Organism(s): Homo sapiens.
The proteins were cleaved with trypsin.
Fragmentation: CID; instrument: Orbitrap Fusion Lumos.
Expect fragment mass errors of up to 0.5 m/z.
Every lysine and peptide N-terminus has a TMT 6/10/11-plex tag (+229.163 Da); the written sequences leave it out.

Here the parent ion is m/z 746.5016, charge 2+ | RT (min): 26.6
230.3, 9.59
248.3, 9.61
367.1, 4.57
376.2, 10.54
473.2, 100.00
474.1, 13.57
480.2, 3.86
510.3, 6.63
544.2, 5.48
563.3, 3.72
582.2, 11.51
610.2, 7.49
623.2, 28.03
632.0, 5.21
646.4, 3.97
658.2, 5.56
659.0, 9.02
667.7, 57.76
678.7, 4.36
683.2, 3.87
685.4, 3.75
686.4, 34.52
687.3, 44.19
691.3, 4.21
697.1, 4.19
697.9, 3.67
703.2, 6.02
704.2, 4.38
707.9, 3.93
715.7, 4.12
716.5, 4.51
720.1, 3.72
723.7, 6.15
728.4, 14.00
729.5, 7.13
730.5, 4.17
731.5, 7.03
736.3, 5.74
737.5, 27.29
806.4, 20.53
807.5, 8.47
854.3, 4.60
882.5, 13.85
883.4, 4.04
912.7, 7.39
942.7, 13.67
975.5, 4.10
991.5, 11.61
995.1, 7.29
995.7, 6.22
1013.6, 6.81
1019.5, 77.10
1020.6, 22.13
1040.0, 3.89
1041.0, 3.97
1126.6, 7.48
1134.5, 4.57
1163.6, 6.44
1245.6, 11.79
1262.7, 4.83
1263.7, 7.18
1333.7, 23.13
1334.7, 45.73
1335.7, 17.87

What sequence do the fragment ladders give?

Precursor: m/z 746.5016; charge: 2+; neutral mass: 1490.989 Da.

y ladder, read from the C-terminal end, beginning with water plus a proton (19.018):
y1 376.2: +357.2 = K(+229.16)
y2 473.2: +97.0 = P
y3 610.2: +137.0 = H
y5 806.4: +196.2 = possibly P + V
y6 1163.6: +357.2 = K(+229.16)
From: last y ion; to: whole peptide (MH+); difference: 328.4 = V with the terminal +229.16

The b series goes from the N-terminus, and its starting value is a proton (1.007):
b2 686.4: +685.4 = possibly K(+229.16) + V, after taking off the terminal +229.16
b4 882.5: +196.1 = possibly P + V
b5 1019.5: +137.0 = H
MH+ - H2O - last b ion: 454.5 = possibly K(+229.16) + P

From these steps alone: VK(196.1 Da)HPK.

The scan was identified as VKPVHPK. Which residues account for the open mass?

196.1 Da is PV, whose residues add up to 196.121.
Calculated mass 1490.991 Da; observed 1490.989 Da.

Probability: 90%
Assigned peaks: 376.2 y1 | 473.2 y2 | 474.1 y2 M+1 | 582.2 y6^2+ | 610.2 y3 | 686.4 b2 | 737.5 p-H2O^2+ | 806.4 y5 | 807.5 y5 M+1 | 882.5 b4 | 883.4 b4 M+1 | 991.5 a5 | 1019.5 b5 | 1020.6 b5 M+1 | 1163.6 y6